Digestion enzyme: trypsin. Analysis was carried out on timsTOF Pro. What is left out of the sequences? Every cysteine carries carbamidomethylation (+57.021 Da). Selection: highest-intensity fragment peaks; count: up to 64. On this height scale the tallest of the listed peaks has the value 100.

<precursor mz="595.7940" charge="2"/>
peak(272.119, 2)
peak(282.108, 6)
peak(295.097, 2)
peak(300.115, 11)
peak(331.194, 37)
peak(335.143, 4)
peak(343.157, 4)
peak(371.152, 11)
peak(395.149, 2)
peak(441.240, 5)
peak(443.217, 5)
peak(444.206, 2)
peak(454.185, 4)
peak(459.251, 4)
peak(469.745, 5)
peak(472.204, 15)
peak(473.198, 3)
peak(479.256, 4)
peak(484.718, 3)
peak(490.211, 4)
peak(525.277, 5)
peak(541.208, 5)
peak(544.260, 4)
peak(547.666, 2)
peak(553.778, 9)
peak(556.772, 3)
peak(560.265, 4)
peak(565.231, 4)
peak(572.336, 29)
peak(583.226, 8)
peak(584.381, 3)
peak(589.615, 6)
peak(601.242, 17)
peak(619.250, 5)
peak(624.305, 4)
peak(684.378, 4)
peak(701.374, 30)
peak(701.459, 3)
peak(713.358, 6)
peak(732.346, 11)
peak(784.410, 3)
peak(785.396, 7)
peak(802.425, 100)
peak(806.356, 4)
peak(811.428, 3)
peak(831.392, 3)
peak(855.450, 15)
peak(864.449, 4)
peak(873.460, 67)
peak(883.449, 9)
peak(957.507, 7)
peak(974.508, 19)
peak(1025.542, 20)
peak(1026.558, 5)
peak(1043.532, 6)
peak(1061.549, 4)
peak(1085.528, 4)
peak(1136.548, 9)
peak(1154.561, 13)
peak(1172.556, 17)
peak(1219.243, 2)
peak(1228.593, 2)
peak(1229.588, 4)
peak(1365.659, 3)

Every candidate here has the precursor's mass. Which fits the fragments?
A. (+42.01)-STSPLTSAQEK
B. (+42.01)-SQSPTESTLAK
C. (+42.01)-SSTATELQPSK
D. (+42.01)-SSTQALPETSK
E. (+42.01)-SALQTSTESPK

Pick C, (+42.01)-SSTATELQPSK. The b and y ions that match come to 2 for A, 1 for B, 11 for C, 3 for D and 2 for E.

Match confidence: almost certain
Fragment assignments: 300.115 [b3-H2O] | 331.194 [y3] | 371.152 [b4-H2O] | 441.240 [y4-H2O] | 459.251 [y4] | 472.204 [b5-H2O] | 490.211 [b5] | 572.336 [y5] | 601.242 [b6-H2O] | 619.250 [b6] | 701.374 [y6] | 732.346 [b7] | 784.410 [y7-H2O] | 785.396 [y7-NH3] | 802.425 [y7] | 855.450 [y8-H2O] | 873.460 [y8] | 974.508 [y9] | 1043.532 [y10-H2O] | 1061.549 [y10]